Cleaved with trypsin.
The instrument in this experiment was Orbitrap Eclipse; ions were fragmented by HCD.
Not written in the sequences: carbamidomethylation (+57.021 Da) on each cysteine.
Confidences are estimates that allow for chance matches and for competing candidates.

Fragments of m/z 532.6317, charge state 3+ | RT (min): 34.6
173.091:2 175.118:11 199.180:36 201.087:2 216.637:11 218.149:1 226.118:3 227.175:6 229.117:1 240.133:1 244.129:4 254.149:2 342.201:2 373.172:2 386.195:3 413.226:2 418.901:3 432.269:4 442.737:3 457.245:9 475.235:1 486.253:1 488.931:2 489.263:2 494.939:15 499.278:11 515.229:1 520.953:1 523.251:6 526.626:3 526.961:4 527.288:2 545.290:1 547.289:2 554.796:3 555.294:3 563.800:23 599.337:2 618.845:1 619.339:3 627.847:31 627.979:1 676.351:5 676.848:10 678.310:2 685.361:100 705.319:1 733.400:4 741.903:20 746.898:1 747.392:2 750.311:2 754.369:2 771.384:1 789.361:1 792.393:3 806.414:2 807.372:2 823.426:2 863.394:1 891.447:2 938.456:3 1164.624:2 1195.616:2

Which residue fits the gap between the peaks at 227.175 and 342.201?
For a gap of 115.026, the match is aspartate (D), with residue mass 115.027.

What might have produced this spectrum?
1. LIDKEIISHDTRR, very high

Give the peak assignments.
y1	175.118
a2	199.180
y3^2	216.637
b2	227.175
ID internal	229.117
DK internal	244.129
b3	342.201
DKE internal	373.172
y6^2	386.195
y10^3	418.901
y3	432.269
y7^2	442.737
y11^3	457.245
IDKE internal	486.253
y12^3	494.939
y8^2	499.278
p-H2O^3	526.626
p-NH3^3	526.961
y4	547.289
y9-H2O^2	554.796
y9-H2O^2+i	555.294
y9^2	563.800
b5	599.337
y10-H2O^2	618.845
y10-NH3^2	619.339
y10^2	627.847
y11-H2O^2	676.351
y11-NH3^2	676.848
y11^2	685.361
y12^2	741.903
y6	771.384
b10	1164.624